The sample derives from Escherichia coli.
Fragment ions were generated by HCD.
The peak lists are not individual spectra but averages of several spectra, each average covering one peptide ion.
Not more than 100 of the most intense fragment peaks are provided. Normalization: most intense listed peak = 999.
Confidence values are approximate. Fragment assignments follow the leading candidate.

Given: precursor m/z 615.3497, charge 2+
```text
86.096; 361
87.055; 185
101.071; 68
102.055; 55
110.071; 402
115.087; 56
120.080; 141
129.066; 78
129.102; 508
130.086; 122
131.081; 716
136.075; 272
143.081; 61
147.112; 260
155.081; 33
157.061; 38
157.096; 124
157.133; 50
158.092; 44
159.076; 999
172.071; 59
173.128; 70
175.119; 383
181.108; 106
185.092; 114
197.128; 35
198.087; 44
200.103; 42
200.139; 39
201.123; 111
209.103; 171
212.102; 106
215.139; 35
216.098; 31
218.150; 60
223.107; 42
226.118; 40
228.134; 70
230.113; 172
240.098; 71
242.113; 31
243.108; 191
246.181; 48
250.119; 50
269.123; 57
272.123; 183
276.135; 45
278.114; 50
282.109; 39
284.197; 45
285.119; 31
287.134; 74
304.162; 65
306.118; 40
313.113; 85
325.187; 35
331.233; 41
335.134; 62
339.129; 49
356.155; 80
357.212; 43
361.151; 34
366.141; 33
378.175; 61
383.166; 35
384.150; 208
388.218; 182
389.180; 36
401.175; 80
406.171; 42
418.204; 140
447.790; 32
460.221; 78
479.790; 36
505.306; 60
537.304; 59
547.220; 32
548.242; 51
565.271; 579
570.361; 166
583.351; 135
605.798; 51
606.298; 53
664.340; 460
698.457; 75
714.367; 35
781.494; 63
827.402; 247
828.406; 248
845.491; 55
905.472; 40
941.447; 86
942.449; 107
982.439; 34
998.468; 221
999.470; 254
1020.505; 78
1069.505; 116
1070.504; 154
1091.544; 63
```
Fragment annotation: 147.112 y1 +K, 246.181 y2 +V, 570.361 y6, 698.457 y7 +K, 845.491 y8 +M(+15.99), 479.790 y9²⁺ +I, 537.304 y10²⁺ +D, 157.096 b2 +GV, 272.123 b3 +D, 130.086 y1-NH3, 781.494 y8-CH4SO, 447.790 y9-CH4SO²⁺, 505.306 y10-CH4SO²⁺, 129.102 a2, 583.351 precursor-CH4SO²⁺, 86.096 immonium L/I
Best match: GVDIM(+15.99)KPGGLVK, very high, 99%
Modifications: oxidation on M5 | Calculated monoisotopic mass: 1228.6849 Da | Matched intensity: 19% | Bond coverage: 7 of 11 | Protein: Cation/acetate symporter ActP (actP, P32705) | Position in protein: 248-259 | Taxon: Escherichia coli